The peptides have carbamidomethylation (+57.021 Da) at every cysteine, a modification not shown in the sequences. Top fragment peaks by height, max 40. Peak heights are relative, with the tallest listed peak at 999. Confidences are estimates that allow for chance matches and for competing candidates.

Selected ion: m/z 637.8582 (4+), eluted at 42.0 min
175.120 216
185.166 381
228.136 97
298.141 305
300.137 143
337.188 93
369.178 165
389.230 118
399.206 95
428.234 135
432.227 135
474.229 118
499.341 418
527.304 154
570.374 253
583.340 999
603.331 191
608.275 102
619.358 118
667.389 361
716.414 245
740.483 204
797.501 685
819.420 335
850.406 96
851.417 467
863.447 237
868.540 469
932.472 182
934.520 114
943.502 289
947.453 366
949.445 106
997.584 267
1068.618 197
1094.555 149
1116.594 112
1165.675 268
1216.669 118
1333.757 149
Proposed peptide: LGINYQKPMAVPAPAEAGGLAPVKR (good)
Theoretical neutral mass: 2547.3995 Da
Error: +1.6 ppm
Matched intensity: 60%
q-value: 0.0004
Source protein: Tubulin alpha chain (FUG_LOCUS431766, A0A2H3G1Z7)
Residues: 354-378
Taxon: Gibberella zeae
Order not fixed by the main ion series: L1-A10, P12-A13, G19-L20, P22-K24
Annotation: 175.120 y1; 228.136 int. IN; 298.141 int. PAE; 300.137 int. PMA; 337.188 int. PAPA; 369.178 int. APAE; 389.230 y12+++; 399.206 int. PMAV; 428.234 int. KPMA; 499.341 y4; 570.374 y5; 583.340 y12++; 667.389 y14++; 740.483 y7; 797.501 y8; 868.540 y9; 997.584 y10; 1068.618 y11; 1116.594 b10; 1165.675 y12; 1333.757 y14

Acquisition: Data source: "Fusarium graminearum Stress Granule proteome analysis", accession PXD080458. The analysed material came from Fusarium graminearum. Sample details: extract: stress granule-enriched fraction. Proteins were subjected to digestion with trypsin. Mass spectrometer used: Q Exactive.